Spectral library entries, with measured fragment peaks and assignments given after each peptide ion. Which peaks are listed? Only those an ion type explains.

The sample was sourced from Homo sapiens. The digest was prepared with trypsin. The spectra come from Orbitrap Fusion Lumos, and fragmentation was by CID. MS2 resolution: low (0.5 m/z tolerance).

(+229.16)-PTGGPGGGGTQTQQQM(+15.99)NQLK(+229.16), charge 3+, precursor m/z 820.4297
m/z=376.3 RelativeIntensity=48 id=y1 | m/z=377.3 RelativeIntensity=7 id=y1 13C | m/z=489.4 RelativeIntensity=28 id=y2 | m/z=490.4 RelativeIntensity=8 id=y2 13C | m/z=568.0 RelativeIntensity=12 id=y7^2
m/z=599.5 RelativeIntensity=18 id=b12^2 or y3-18 | m/z=617.5 RelativeIntensity=8 id=y3 | m/z=632.1 RelativeIntensity=14 id=y8^2 | m/z=682.3 RelativeIntensity=12 id=y9^2 | m/z=696.4 RelativeIntensity=6 id=b6
m/z=727.7 RelativeIntensity=15 id=b14^2 | m/z=731.5 RelativeIntensity=14 id=y4 | m/z=746.8 RelativeIntensity=8 id=y10^2 | m/z=753.3 RelativeIntensity=5 id=b7 | m/z=791.9 RelativeIntensity=13 id=b15^2
m/z=865.2 RelativeIntensity=29 id=b16^2 | m/z=867.5 RelativeIntensity=6 id=b9 | m/z=878.6 RelativeIntensity=10 id=y5 | m/z=922.2 RelativeIntensity=12 id=b17^2 | m/z=968.6 RelativeIntensity=9 id=b10
m/z=969.5 RelativeIntensity=6 id=b10 13C | m/z=986.4 RelativeIntensity=55 id=b18^2 | m/z=1006.6 RelativeIntensity=10 id=y6 | m/z=1007.7 RelativeIntensity=12 id=y18-18^2 | m/z=1043.0 RelativeIntensity=100 id=b19^2
m/z=1096.6 RelativeIntensity=19 id=b11 | m/z=1097.7 RelativeIntensity=12 id=b11 13C | m/z=1134.7 RelativeIntensity=12 id=y7 | m/z=1197.6 RelativeIntensity=9 id=b12 | m/z=1198.7 RelativeIntensity=7 id=b12 13C
m/z=1325.8 RelativeIntensity=8 id=b13 | m/z=1453.6 RelativeIntensity=6 id=b14
Confidence in the match: 99%